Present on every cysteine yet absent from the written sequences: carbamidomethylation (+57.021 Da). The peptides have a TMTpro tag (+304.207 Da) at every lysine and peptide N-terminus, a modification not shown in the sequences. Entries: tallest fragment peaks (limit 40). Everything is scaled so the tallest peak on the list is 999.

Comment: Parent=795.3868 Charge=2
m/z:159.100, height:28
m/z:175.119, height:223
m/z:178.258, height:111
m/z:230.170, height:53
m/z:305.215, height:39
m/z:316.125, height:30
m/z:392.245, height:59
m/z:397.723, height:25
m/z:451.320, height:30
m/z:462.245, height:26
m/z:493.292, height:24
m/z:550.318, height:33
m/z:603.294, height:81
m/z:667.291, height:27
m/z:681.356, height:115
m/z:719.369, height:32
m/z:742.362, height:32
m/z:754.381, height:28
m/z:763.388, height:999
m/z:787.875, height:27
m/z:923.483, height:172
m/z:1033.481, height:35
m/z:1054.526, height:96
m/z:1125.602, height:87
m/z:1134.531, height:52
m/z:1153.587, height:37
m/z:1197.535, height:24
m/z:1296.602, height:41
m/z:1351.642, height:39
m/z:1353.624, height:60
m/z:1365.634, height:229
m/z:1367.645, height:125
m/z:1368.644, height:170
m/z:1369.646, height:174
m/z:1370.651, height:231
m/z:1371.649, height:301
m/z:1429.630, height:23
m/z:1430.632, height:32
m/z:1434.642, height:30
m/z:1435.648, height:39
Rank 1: STGMIEMVM[+15.9949]DR (confident)
Molecular formula: C58[13C]7H113N15[15N]2O22S3
Cleavages seen: 8 of 10
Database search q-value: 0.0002
Protein's organism: Mus musculus
Residues whose order the peaks leave open: I5-E6, M9-D10
Ions assigned: 763.388 -> p-CH4SO++ | 175.119 -> y1 | 923.483 -> b6 | 681.356 -> b4 | 1054.526 -> b7 | 1125.602 -> a8 | 603.294 -> y5-CH4SO | 392.245 -> b1 | 1134.531 -> y10-CH4SO | 305.215 -> whole tag | 1153.587 -> b8 | 1033.481 -> y9-CH4SO | 550.318 -> b3 | 667.291 -> y5 | 493.292 -> b2

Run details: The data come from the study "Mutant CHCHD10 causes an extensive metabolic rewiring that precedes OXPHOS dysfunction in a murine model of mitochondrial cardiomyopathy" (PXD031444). Sample species: Mus musculus. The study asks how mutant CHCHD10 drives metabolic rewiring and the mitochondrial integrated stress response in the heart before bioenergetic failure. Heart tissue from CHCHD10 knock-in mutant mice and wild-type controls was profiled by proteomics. Experimental condition: material: heart. Digest: trypsin. Recorded with HCD fragmentation (instrument: Orbitrap Fusion Lumos).